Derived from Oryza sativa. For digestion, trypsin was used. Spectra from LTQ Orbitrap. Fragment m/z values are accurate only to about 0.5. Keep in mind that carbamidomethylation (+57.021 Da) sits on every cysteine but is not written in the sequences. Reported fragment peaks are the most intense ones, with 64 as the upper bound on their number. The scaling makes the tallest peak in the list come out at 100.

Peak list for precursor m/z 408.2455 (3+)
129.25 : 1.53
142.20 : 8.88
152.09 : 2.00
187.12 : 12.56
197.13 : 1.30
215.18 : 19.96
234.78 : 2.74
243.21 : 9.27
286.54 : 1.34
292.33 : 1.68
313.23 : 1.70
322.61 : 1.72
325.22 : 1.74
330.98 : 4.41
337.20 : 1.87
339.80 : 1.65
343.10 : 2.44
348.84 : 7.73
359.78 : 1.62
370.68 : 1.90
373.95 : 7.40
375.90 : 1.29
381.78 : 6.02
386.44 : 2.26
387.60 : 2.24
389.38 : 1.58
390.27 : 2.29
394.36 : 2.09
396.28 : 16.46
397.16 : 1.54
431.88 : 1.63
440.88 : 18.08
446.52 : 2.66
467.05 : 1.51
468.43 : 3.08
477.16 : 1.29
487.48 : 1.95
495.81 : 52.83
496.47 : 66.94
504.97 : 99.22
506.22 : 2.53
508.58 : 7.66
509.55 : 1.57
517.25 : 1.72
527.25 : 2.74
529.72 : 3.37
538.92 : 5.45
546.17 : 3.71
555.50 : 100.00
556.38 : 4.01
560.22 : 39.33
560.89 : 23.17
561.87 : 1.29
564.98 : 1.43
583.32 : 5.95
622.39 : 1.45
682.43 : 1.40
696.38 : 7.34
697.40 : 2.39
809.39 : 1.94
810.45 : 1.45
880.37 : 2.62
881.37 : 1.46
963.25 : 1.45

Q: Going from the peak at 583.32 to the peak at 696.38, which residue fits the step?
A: Gap: 113.06 | Match: leucine or isoleucine (L/I) | Residue mass: 113.08

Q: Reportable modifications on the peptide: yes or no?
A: No, nothing to report.

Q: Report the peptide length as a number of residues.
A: Peptide length = 11 residues.

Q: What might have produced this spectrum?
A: ITQAILDHALK
How sure: confident, 99%
Next best: none

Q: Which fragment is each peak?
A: [(468.43, "y4+"), (234.78, "y4++"), (583.32, "y5+"), (696.38, "y6+"), (348.84, "y6++"), (440.88, "y8++"), (504.97, "y9++"), (555.50, "y10++"), (215.18, "b2+"), (343.10, "b3+"), (527.25, "b5+"), (538.92, "b10++"), (243.21, "y2-NH3+"), (495.81, "y9-H2O++"), (187.12, "a2+"), (396.28, "b4-H2O+ or y7-H2O++"), (697.40, "y6+ M+1")]

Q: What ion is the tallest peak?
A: m/z 555.50: y10++, the last 10 residues (TQAILDHALK), charge 2+.